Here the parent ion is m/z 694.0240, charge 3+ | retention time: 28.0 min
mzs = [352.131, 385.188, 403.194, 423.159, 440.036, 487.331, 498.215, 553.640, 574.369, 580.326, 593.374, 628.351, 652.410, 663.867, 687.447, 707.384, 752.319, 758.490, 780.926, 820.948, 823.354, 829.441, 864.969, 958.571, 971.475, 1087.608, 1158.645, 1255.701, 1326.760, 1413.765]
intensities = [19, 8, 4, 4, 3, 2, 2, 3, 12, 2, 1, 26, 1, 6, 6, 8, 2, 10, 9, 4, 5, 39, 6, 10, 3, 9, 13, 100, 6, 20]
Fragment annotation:
1255.701 y12
829.441 y16++
628.351 y12++
1413.765 y14
352.131 b3
1158.645 y11
574.369 y5
958.571 y9
758.490 y7
1087.608 y10
780.926 y15++
707.384 y14++
687.447 y6
1326.760 y13
663.867 y13++
864.969 y17++
403.194 internal-APFS
820.948 y16-NH3++
487.331 y4
498.215 internal-PAEEA
Hits:
1. MGYAPFSAPAEEAAISALKR	99%
Modifications: none | Theoretical neutral mass: 2079.0459 Da | Intensity explained: 91% | Cleavages seen: 13 of 19 | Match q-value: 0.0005 | Neutral mass: 2079.050 Da | Residues whose order the peaks leave open: M1-Y3, E12-A13, A17-R20

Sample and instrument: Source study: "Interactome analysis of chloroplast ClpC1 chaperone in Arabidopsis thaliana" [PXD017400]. The sample is from Arabidopsis thaliana. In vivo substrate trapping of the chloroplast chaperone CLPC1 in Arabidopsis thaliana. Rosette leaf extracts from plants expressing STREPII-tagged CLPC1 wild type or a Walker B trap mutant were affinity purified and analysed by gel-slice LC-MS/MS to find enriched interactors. Sample details: material: rosette leaf, StrepTactin affinity eluate. Digestion was done with trypsin. These spectra were measured on Q Exactive.